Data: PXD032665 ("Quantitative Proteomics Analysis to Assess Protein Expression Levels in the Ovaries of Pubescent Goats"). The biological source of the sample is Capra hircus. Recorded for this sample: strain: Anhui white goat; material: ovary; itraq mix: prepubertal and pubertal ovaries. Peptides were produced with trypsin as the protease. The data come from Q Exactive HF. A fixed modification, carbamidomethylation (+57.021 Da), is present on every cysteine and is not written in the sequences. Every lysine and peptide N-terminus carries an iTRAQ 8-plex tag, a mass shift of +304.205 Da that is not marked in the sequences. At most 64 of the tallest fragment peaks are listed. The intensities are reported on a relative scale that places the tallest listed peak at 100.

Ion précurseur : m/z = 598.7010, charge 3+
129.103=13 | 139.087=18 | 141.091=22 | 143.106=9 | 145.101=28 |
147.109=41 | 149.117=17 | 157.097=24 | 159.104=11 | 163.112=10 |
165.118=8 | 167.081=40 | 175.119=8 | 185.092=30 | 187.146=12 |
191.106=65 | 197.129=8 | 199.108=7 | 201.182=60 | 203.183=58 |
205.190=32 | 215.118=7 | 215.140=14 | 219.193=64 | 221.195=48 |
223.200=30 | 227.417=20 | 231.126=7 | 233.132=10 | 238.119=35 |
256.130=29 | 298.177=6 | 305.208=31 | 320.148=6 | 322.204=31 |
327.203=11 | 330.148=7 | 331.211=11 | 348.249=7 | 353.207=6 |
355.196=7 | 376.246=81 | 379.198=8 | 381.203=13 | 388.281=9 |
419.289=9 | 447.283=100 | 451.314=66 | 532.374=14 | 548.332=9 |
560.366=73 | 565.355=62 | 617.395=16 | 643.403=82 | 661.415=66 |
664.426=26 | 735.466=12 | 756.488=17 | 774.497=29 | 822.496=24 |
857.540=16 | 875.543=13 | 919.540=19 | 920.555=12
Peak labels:
m/z 157.097: internal-PS-CO
m/z 167.081: internal-PS-H2O
m/z 185.092: internal-PS
m/z 305.208: whole tag
m/z 348.249: a1
m/z 355.196: internal-PSAV
m/z 376.246: b1
m/z 419.289: a2
m/z 447.283: b2
m/z 451.314: y1
m/z 532.374: a3
m/z 548.332: y2-NH3
m/z 560.366: b3
m/z 565.355: y2
m/z 643.403: b4-H2O
m/z 661.415: b4
m/z 664.426: y3
m/z 735.466: y4
m/z 756.488: b5-H2O
m/z 774.497: b5
m/z 822.496: y5
m/z 857.540: b6-H2O
m/z 875.543: b6
m/z 919.540: y6
Best hit: AALTLTPSAVNK (99%)
Modified residues: only the fixed ones | Chemical formula: C66[13C]14H140N20[15N]2O23 | Calculated monoisotopic mass: 1793.0872 Da | Mass error: -3.4 ppm | Backbone bonds with an ion: 11 of 11 | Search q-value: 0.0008 | Organism: Capra hircus | Precursor neutral mass: 1793.081 Da | Stretches of unproven order: none